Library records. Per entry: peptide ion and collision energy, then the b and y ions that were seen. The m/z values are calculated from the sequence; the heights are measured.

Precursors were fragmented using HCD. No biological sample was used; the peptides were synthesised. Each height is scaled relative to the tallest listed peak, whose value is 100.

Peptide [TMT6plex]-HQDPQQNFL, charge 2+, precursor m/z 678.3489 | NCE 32
* 132.102;1 [y(1)]
* 279.170;13 [y(2)]
* 354.187;10 [b(4)++]
* 367.229;14 [b(1)]
* 393.213;2 [y(3)]
* 418.217;33 [b(5)++]
* 482.246;59 [b(6)++]
* 495.288;16 [b(2)]
* 521.272;2 [y(4)]
* 539.267;75 [b(7)++]
* 610.315;100 [b(3)]
* 612.802;28 [b(8)++]
* 707.367;5 [b(4)]
* 746.383;4 [y(6)]
* 835.426;35 [b(5)]
* 963.485;14 [b(6)]
* 1077.527;7 [b(7)]

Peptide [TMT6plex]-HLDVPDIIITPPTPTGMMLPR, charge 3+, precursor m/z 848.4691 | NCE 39
* 175.119;7 [y(1)]
* 272.172;11 [y(2)]
* 298.174;23 [b(3)++]
* 347.708;19 [b(4)++]
* 367.229;20 [b(1)]
* 385.256;5 [y(3)]
* 396.234;5 [b(5)++]
* 451.733;15 [y(8)++]
* 453.748;91 [b(6)++]
* 480.313;12 [b(2)]
* 502.257;4 [y(9)++]
* 510.290;22 [b(7)++]
* 516.296;5 [y(4)]
* 550.783;3 [y(10)++]
* 566.832;2 [b(8)++]
* 595.340;96 [b(3)]
* 599.310;45 [y(11)++]
* 647.337;3 [y(5)]
* 673.898;1 [b(10)++]
* 694.409;100 [b(4)]
* 704.358;11 [y(6)]
* 722.424;2 [b(11)++]
* 791.461;2 [b(5)]
* 805.406;9 [y(7)]
* 819.460;1 [y(15)++]
* 902.459;43 [y(8)]
* 906.488;98 [b(6)]
* 1003.506;9 [y(9)]
* 1019.572;42 [b(7)]
* 1100.559;36 [y(10)]
* 1132.656;19 [b(8)]
* 1197.612;86 [y(11)]
* 1245.740;3 [b(9)]
* 1298.660;19 [y(12)]
* 1411.744;7 [y(13)]

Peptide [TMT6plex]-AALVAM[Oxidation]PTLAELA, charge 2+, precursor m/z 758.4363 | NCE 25
* 203.139;12 [y(2)]
* 332.182;4 [y(3)]
* 372.244;2 [b(2)]
* 403.219;4 [y(4)]
* 485.328;4 [b(3)]
* 584.397;13 [b(4)]
* 655.434;17 [b(5)]
* 714.403;10 [y(7)]
* 802.469;100 [b(6)]
* 1000.570;17 [b(8)]
* 1113.654;14 [b(9)]
* 1184.691;7 [b(10)]
* 1313.734;10 [b(11)]

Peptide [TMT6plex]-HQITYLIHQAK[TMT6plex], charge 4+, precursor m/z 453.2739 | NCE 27
* 184.118;4 [b(1)++]
* 224.160;2 [y(2)++]
* 248.147;59 [b(2)++]
* 288.189;4 [y(3)++]
* 304.690;26 [b(3)++]
* 355.213;17 [b(4)++]
* 356.719;36 [y(4)++]
* 367.229;49 [b(1)]
* 376.276;30 [y(1)]
* 412.575;7 [b(8)+++]
* 413.261;16 [y(5)++]
* 436.745;10 [b(5)++]
* 447.313;51 [y(2)]
* 455.261;9 [b(9)+++]
* 469.803;18 [y(6)++]
* 478.940;2 [b(10)+++]
* 493.287;17 [b(6)++]
* 495.288;50 [b(2)]
* 549.829;4 [b(7)++]
* 551.335;51 [y(7)++]
* 575.371;36 [y(3)]
* 601.858;100 [y(8)++]
* 608.372;7 [b(3)]
* 618.359;5 [b(8)++]
* 658.400;15 [y(9)++]
* 709.419;2 [b(4)]
* 712.430;18 [y(4)]
* 825.514;3 [y(5)]
* 872.483;2 [b(5)]
* 938.598;2 [y(6)]
* 985.567;5 [b(6)]
* 1098.651;5 [b(7)]

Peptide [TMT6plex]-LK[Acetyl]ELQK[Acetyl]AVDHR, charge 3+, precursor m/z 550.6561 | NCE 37
* 156.593;2 [y(2)++]
* 175.119;18 [y(1)]
* 214.106;1 [y(3)++]
* 257.184;8 [b(2)++]
* 263.640;2 [y(4)++]
* 299.159;3 [y(5)++]
* 312.178;100 [y(2)]
* 321.705;6 [b(3)++]
* 343.254;7 [b(1)]
* 378.247;2 [b(4)++]
* 384.212;4 [y(6)++]
* 427.205;11 [y(3)]
* 448.241;1 [y(7)++]
* 513.360;26 [b(2)]
* 526.273;16 [y(4)]
* 527.329;3 [b(6)++]
* 597.310;34 [y(5)]
* 642.402;64 [b(3)]
* 755.486;19 [b(4)]
* 767.416;22 [y(6)]
* 883.545;19 [b(5)]
* 895.474;5 [y(7)]
* 1053.651;1 [b(6)]

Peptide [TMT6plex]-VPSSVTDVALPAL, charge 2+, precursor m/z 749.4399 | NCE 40
* 132.102;4 [y(1)]
* 203.139;15 [y(2)]
* 300.192;70 [y(3)]
* 329.239;59 [b(1)]
* 413.276;5 [y(4)]
* 426.291;2 [b(2)]
* 513.323;7 [b(3)]
* 600.355;43 [b(4)]
* 699.424;23 [b(5)]
* 800.472;8 [b(6)]
* 915.498;100 [b(7)]
* 1014.567;27 [b(8)]
* 1085.604;27 [b(9)]
* 1169.641;2 [y(12)]
* 1198.688;2 [b(10)]

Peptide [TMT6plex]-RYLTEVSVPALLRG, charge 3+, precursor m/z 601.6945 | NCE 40
* 193.639;3 [b(1)++]
* 232.140;4 [y(2)]
* 313.703;14 [y(6)++]
* 345.224;3 [y(3)]
* 382.237;8 [b(4)++]
* 386.271;3 [b(1)]
* 446.758;41 [b(5)++]
* 458.309;13 [y(4)]
* 496.292;17 [b(6)++]
* 529.346;23 [y(5)]
* 539.808;33 [b(7)++]
* 589.343;12 [b(8)++]
* 626.398;100 [y(6)]
* 673.388;10 [b(10)++]
* 725.467;6 [y(7)]
* 812.499;20 [y(8)]
* 864.522;5 [b(13)++]
* 892.509;16 [b(5)]
* 911.567;9 [y(9)]
* 1078.609;9 [b(7)]

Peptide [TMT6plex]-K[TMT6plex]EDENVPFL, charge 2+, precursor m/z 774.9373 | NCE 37
* 279.170;18 [y(2)]
* 376.223;20 [y(3)]
* 480.774;19 [b(4)++]
* 537.795;100 [b(5)++]
* 587.329;30 [b(6)++]
* 587.428;3 [b(1)]
* 635.856;8 [b(7)++]
* 709.390;3 [b(8)++]
* 716.471;2 [b(2)]
* 831.498;9 [b(3)]
* 960.540;6 [b(4)]
* 1074.583;37 [b(5)]
* 1173.652;10 [b(6)]